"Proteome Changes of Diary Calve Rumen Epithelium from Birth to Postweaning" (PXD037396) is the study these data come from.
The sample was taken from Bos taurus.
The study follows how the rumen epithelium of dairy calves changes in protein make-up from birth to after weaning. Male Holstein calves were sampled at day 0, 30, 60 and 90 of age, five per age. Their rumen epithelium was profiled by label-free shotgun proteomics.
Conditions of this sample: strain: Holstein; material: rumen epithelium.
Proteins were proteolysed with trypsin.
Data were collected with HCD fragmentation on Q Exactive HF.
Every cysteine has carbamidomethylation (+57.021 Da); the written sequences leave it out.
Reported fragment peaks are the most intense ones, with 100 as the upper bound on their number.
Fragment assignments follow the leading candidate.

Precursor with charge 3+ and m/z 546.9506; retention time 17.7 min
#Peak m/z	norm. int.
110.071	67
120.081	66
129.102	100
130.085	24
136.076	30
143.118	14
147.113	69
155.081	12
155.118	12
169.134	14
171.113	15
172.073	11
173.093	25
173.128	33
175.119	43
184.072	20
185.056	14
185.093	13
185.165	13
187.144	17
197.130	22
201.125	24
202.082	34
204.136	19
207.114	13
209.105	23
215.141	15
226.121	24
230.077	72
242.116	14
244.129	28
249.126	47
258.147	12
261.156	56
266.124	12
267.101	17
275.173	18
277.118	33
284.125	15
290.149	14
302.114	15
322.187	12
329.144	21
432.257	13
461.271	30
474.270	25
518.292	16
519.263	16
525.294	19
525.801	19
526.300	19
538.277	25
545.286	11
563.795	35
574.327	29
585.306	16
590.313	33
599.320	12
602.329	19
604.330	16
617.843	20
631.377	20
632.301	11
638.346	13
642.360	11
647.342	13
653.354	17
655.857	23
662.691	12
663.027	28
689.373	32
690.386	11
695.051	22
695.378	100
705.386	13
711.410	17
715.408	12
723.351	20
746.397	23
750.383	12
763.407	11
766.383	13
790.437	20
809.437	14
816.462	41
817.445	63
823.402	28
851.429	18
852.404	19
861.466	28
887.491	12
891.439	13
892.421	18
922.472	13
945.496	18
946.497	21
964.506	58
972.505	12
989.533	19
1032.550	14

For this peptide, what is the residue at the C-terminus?
Lysine [K].

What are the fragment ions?
147.113 = y1; 261.156 = y2; 461.271 = y4; 590.313 = y5; 689.373 = y6; 790.437 = y7; 861.466 = y8; 989.533 = y9; 563.795 = y10++; 599.320 = y11++; 655.857 = y12++; 705.386 = y13++; 230.077 = b2; 329.144 = b3; 129.102 = y1-H2O; 130.085 = y1-NH3; 244.129 = y2-NH3; 972.505 = y9-NH3; 647.342 = y12-NH3++; 202.082 = a2; 322.187 = int. LAH; 110.071 = H immonium

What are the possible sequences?
NDVLAHQATVETVNK
Reliability: almost certain